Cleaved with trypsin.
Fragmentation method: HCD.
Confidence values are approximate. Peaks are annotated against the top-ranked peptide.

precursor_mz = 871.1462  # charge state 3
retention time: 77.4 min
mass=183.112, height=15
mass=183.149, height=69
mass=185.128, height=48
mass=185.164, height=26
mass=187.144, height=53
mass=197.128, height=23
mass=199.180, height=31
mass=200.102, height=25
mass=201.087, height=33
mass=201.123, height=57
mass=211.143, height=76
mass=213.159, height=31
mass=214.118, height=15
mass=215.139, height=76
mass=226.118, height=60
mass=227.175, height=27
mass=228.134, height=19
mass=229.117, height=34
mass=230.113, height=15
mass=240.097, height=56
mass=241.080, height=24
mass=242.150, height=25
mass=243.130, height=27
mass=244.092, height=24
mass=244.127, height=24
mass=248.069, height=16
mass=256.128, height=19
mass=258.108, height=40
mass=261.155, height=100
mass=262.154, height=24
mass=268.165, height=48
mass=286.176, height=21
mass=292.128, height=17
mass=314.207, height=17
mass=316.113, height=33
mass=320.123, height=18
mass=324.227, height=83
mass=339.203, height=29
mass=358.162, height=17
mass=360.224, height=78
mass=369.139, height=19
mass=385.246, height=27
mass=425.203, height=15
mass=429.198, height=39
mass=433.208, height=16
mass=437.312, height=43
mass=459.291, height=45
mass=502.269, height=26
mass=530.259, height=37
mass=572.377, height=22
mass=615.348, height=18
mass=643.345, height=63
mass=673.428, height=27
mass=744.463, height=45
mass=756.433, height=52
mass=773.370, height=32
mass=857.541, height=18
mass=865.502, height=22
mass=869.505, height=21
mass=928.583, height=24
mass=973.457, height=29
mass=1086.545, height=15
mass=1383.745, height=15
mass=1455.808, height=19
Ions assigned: 261.155 y2, 360.224 y3, 459.291 y4, 572.377 y5, 673.428 y6, 744.463 y7, 857.541 y8, 928.583 y9, 320.123 b3, 530.259 b5, 643.345 b6, 756.433 b7, 869.505 b8, 244.127 y2-NH3, 292.128 a3, 502.269 a5, 615.348 a6, 268.165 LAT-H2O internal, 286.176 LAT internal, 314.207 TLV internal, 316.113 AED internal, 324.227 PIL internal, 358.162 EDI internal, 385.246 ATLV internal, 429.198 IAED internal, 437.312 PILI internal
Possible sequences: {"N(+0.98)GFPILIIAEDIEQEALATLVVNK": 0.95}
Modified residues: deamidation on N1 | Chemical formula: C119H195N27O38 | Monoisotopic mass: 2610.4156 Da | Bonds covered: 13 of 23 | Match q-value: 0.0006 | Observed mass: 2610.417 Da | Order not fixed by the main ion series: N1-F3, P4-I5, A9-E15, N23-K24